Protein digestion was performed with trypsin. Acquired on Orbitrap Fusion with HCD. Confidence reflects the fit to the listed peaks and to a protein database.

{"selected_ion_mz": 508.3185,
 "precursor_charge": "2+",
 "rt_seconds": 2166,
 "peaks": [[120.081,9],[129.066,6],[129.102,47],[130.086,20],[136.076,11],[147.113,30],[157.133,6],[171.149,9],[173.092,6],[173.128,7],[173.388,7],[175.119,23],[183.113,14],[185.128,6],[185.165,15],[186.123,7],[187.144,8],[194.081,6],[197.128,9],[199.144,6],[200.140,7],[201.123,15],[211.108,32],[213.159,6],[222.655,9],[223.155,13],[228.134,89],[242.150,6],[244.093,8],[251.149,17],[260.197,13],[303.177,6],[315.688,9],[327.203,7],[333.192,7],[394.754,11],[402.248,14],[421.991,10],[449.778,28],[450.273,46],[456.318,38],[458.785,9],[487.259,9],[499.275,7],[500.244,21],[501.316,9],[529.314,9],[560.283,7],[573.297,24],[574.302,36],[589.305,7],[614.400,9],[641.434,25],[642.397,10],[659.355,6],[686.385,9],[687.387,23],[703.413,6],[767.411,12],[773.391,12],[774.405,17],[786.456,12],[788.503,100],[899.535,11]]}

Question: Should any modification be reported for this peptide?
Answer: No.

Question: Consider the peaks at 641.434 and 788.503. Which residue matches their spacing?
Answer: Gap: 147.069 | Match: phenylalanine (F) | Residue mass: 147.068

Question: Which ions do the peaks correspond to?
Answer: 147.113 -> y1 | 260.197 -> y2 | 456.318 -> y4 | 641.434 -> y6 | 788.503 -> y7 | 394.754 -> y7++ | 458.785 -> y8++ | 228.134 -> b2 | 129.102 -> y1-H2O | 130.086 -> y1-NH3 | 899.535 -> y8-NH3 | 450.273 -> y8-NH3++ | 211.108 -> b2-NH3 | 200.140 -> a2 | 185.165 -> VI-CO internal | 186.123 -> GK internal | 197.128 -> PV internal | 213.159 -> VI internal | 333.192 -> FGK internal | 120.081 -> imm. F

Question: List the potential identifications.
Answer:
1. VQFGKPVIK: 99%